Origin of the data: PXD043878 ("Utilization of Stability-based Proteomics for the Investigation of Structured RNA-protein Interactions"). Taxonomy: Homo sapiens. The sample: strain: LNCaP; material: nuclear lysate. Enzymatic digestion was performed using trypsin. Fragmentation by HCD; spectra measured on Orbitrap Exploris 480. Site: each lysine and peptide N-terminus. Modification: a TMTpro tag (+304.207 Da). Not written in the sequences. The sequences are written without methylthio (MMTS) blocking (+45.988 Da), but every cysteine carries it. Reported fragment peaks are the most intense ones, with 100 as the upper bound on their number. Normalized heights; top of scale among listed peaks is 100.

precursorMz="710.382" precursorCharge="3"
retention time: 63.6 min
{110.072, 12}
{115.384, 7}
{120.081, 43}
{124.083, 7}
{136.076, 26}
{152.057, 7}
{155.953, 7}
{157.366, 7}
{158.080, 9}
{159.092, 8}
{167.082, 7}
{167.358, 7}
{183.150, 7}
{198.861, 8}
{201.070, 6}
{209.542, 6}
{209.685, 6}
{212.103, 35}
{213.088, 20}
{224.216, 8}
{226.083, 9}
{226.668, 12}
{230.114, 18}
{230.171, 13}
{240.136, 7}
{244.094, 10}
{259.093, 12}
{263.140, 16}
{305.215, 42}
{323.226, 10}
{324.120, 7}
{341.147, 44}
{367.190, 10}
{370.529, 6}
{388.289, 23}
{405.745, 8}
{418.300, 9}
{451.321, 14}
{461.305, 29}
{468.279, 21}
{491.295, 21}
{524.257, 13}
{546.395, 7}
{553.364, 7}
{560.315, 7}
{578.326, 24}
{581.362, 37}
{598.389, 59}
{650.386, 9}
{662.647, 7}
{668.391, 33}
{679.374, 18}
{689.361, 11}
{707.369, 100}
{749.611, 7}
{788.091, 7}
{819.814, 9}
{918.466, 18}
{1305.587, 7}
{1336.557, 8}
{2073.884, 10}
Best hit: WSEPNEEELIKF
Chance of being right: 99%
Formula: C86[13C]14H151N17[15N]4O29 | Calculated monoisotopic mass: 2128.1338 Da | Cleavages seen: 6 of 11 | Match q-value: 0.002 | Species: Homo sapiens | Neutral mass: 2128.124 Da | Termini: one end was not made by the enzyme
Fragment assignments: 120.081: imm. F, 159.092: imm. W, 305.215: cleaved tag, 341.147: EPN internal, 491.295: b1, 560.315: b2-H2O, 578.326: b2, 581.362: y2-NH3, 598.389: y2, 679.374: a3, 689.361: b3-H2O, 707.369: b3, 918.466: b5, 1305.587: b8